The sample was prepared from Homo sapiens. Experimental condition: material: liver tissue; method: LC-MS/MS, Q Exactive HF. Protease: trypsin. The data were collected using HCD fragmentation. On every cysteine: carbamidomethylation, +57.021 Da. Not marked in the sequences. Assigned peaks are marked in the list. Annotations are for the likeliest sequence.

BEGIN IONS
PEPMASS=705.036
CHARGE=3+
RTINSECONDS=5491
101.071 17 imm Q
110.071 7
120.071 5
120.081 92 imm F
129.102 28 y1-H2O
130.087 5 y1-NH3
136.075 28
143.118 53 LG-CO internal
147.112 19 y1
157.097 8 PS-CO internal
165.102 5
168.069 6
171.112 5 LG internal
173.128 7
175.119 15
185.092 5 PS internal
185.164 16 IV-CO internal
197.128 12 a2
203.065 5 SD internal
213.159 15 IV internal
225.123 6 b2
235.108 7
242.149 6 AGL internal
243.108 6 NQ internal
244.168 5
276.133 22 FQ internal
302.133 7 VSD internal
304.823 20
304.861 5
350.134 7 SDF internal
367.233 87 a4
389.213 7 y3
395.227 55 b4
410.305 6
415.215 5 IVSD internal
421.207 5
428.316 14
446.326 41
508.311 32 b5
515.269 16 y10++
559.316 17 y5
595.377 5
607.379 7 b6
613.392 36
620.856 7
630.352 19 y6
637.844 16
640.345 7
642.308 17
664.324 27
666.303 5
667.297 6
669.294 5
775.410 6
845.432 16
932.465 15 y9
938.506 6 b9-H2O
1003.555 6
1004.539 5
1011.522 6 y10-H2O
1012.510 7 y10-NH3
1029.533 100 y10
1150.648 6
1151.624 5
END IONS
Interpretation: (pyro)-QLGIIVSDFQPSSQAGLNQK (confidence 99%)
Mods: cyclisation to pyroglutamate on the N-terminus
Monoisotopic mass: 2112.0851 Da
From protein: Mediator of RNA polymerase II transcription subunit 10 (MED10, Q9BTT4)
Position in protein: 21-40
Precursor neutral mass: 2112.086 Da
Stretches of unproven order: Q1-L2, G3-I4, S7-Q10, S12-Q14, G16-L17, N18-Q19